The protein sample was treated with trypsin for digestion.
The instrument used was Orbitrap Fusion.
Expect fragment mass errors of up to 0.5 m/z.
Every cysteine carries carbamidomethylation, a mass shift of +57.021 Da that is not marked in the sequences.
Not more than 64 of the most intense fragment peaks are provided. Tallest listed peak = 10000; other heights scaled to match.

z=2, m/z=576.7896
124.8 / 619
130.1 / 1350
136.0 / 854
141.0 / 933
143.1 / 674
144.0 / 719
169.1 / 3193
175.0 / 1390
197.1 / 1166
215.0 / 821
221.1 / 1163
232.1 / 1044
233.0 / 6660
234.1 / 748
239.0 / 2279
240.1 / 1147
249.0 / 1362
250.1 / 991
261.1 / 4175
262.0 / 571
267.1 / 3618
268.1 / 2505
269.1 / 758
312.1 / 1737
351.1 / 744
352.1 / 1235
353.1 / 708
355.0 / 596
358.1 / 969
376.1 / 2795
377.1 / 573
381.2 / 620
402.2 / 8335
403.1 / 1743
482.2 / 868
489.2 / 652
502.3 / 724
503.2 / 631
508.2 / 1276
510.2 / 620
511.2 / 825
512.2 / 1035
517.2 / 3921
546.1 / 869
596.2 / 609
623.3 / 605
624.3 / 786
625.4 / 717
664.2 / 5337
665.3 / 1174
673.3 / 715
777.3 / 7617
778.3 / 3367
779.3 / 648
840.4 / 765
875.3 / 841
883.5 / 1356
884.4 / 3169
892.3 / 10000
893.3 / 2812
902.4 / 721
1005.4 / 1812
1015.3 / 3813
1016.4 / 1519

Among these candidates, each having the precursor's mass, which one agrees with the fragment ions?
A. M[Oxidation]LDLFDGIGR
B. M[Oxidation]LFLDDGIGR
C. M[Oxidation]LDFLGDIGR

Answer: A (M[Oxidation]LDLFDGIGR). A count of matched b and y ions gives 12 for A, 8 for B and 9 for C.

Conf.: 99%
What each peak is: [(175.0, "y1"), (215.0, "y2-NH3"), (232.1, "y2"), (233.0, "a2"), (261.1, "b2"), (358.1, "b3-H2O"), (376.1, "b3"), (377.1, "b3+i"), (402.2, "y4"), (403.1, "y4+i"), (489.2, "b4"), (517.2, "y5"), (664.2, "y6"), (665.3, "y6+i"), (777.3, "y7"), (778.3, "y7+i"), (875.3, "y8-NH3"), (892.3, "y8"), (893.3, "y8+i"), (1005.4, "y9")]